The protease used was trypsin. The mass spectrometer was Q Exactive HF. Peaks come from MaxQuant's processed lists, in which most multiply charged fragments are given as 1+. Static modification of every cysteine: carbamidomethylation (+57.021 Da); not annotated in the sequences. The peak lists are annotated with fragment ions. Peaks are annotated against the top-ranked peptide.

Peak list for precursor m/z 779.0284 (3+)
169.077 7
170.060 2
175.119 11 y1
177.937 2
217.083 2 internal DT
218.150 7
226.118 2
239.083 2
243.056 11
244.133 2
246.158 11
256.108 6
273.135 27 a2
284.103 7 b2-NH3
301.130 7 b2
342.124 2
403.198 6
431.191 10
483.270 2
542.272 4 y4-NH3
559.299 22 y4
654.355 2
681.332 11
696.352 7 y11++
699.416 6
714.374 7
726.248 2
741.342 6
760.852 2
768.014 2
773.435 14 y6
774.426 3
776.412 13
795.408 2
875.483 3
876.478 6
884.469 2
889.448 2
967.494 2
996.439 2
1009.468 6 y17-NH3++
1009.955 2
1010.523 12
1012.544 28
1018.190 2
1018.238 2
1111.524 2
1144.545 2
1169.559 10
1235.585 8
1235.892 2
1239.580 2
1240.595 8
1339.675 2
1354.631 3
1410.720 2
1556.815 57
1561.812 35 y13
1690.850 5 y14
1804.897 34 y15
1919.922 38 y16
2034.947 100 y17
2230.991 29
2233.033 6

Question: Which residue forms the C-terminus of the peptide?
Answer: R, arginine.

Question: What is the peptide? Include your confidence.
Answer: NWDDNEGLRPSYDTIPTWR, 99%